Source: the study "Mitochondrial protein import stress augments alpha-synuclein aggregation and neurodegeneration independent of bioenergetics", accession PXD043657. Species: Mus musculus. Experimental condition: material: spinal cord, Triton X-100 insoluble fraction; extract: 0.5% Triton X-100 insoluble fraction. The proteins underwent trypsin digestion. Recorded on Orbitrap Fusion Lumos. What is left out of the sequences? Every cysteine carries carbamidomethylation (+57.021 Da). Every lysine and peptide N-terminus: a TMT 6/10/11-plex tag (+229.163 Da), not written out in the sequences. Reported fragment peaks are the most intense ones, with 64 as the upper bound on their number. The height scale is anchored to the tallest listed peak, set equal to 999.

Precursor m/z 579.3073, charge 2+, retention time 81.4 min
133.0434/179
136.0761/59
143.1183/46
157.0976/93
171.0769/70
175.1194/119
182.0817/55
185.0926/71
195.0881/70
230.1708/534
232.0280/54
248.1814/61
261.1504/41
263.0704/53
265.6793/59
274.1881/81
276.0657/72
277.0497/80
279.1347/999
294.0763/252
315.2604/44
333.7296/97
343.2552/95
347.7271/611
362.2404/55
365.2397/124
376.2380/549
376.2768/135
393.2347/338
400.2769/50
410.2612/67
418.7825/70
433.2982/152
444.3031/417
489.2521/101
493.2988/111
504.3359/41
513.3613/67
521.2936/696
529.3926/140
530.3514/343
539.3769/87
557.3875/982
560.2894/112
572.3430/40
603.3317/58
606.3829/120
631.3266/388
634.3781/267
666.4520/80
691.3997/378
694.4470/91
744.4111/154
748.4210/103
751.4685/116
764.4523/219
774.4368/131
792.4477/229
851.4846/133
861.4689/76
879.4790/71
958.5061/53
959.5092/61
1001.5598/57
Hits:
1. YQLGTSPY	firm
Mods: only the fixed ones
Elemental formula: C51[13C]4H81N10[15N]O16
Precursor error: +2.9 ppm
Bond coverage: 7 of 7
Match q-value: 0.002
From protein: Contactin-associated protein 1 (Cntnap1, O54991)
Protein positions: 1123-1130
Taxon: Mus musculus
Peptide ends: one end was not made by the enzyme
Order taken from the database: none
Assigned peaks:
136.0761,immonium Y
182.0817,y1
230.1708,intact tag
279.1347,y2
365.2397,a1
393.2347,b1
493.2988,a2
521.2936,b2
606.3829,a3
634.3781,b3
691.3997,b4
764.4523,a5
774.4368,b5-H2O
792.4477,b5
851.4846,a6
861.4689,b6-H2O
879.4790,b6
959.5092,b7-NH3